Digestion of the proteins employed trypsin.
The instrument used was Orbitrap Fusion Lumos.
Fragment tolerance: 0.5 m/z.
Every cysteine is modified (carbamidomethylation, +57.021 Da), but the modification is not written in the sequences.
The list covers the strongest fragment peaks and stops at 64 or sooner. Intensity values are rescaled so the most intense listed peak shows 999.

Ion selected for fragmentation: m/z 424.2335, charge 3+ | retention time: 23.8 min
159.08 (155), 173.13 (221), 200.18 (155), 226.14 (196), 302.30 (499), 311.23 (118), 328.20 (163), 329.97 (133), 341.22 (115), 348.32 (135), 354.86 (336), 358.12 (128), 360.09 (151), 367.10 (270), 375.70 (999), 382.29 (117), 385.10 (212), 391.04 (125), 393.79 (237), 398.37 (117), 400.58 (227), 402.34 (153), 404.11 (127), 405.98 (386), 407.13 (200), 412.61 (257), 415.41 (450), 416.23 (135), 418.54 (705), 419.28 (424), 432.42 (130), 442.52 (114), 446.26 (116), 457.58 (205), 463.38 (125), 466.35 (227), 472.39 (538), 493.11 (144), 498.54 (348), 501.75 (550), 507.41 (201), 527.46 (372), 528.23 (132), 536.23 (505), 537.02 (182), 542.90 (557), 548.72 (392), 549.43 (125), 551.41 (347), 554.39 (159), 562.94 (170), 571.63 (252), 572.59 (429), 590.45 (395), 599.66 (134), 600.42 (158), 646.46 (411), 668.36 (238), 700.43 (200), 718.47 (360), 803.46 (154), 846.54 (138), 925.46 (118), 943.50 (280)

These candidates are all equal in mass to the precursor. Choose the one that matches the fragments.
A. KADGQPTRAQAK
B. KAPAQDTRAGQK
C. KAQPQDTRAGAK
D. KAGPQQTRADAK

Candidate C. Matched b and y ions by option: 8 for A, 5 for B, 18 for C and 7 for D.

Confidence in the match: very high
Peak assignments: 302.30 is y6^2+, 718.47 is y7, 360.09 is y7^2+, 846.54 is y8, 943.50 is y9, 472.39 is y9^2+, 536.23 is y10^2+, 358.12 is y10^3+, 200.18 is b2, 328.20 is b3, 668.36 is b6, 385.10 is b7^2+, 925.46 is b8, 498.54 is b9^2+, 527.46 is b10^2+, 311.23 is b3-NH3, 463.38 is b8^2+ or y9-H2O^2+, 562.94 is b11^2+ or y11-H2O^2+, 418.54 is parent-H2O^3+